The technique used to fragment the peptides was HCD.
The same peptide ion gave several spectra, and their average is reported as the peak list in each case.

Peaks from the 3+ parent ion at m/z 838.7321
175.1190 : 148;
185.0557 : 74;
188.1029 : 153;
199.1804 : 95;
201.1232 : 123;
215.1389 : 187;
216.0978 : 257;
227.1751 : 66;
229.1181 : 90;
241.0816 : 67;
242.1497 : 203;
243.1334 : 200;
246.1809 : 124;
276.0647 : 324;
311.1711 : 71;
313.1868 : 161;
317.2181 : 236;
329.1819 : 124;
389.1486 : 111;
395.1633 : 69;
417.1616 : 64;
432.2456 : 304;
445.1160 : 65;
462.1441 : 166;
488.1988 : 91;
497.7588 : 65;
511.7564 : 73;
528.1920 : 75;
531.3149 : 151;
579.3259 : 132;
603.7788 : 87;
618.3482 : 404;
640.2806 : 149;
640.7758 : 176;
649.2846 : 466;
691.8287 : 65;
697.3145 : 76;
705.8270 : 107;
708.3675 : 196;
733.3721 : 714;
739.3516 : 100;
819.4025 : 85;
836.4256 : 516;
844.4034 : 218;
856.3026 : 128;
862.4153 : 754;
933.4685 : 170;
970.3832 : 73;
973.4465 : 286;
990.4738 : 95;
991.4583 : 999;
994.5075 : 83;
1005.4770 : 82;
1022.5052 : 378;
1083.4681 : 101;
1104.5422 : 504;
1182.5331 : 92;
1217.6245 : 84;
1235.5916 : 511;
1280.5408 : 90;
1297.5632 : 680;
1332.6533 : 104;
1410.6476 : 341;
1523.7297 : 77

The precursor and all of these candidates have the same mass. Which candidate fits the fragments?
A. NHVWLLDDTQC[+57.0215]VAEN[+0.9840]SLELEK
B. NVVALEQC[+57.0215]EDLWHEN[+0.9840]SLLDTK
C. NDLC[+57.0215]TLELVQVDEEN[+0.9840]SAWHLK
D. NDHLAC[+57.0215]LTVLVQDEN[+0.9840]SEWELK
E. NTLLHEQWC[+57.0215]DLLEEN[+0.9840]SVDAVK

E, which is NTLLHEQWC[+57.0215]DLLEEN[+0.9840]SVDAVK. Matched b and y ions per candidate: 1 for A, 2 for B, 0 for C, 1 for D and 24 for E.

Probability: 0.99
Matched peaks: {"y2": 246.18, "y3": 317.22, "y4": 432.25, "y5": 531.31, "y6": 618.35, "y7": 733.37, "y8": 862.42, "y9": 991.46, "y10": 1104.54, "y11": 1217.62, "y12": 1332.65, "b2": 216.10, "b3": 329.18, "b5": 579.33, "b6": 708.37, "b7": 836.43, "b8": 1022.51, "b8 2+": 511.76, "b9": 1182.53, "b10": 1297.56, "b10 2+": 649.28, "b11": 1410.65, "b11 2+": 705.83, "b12": 1523.73, "y8-H2O": 844.40, "y9-H2O": 973.45, "b3-H2O": 311.17, "b7-NH3": 819.40, "b8-NH3": 1005.48, "b10-NH3": 1280.54, "b10-H2O 2+": 640.28, "b10-NH3 2+": 640.78, "b11-NH3 2+": 697.31, "a2": 188.10, "a8": 994.51, "internal LL-CO": 199.18, "internal DL-CO": 201.12, "internal TL": 215.14, "internal LL": 227.18, "internal DL": 229.12, "internal LE": 243.13, "internal C[+57.0215]D": 276.06, "internal C[+57.0215]DL": 389.15, "internal HEQ": 395.16, "internal N[+0.9840]SVD": 417.16, "internal WC[+57.0215]D": 462.14}